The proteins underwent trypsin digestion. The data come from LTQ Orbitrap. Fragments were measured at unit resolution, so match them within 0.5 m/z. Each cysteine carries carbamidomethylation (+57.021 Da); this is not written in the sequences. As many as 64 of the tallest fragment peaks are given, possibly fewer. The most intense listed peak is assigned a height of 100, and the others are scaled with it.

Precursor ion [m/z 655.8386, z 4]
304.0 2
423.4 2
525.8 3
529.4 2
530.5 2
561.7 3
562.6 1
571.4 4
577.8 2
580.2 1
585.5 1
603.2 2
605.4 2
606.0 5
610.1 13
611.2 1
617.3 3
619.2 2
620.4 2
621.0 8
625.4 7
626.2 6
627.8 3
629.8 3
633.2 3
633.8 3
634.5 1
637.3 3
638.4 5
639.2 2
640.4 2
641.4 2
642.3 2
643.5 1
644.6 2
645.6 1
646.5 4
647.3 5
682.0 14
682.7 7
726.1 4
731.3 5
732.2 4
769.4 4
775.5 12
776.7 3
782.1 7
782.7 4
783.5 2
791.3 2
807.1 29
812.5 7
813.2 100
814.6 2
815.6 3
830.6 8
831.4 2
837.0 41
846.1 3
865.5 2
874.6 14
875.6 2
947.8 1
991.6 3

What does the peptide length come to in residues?
It contains 24 residues.

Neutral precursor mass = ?
Applying (m/z − 1.00728) × 4 yields 2619.325 Da.

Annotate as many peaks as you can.
682.0 is y11++, 782.1 is y13++, 846.1 is y15++, 874.6 is y16++, 991.6 is y18++, 775.5 is y21+++, 813.2 is y22+++, 629.8 is b13++, 807.1 is y22-H2O+++ or y22-NH3+++

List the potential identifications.
* IALM(+15.99)GHSFGGATVLQALSEDQRFR, high, 99%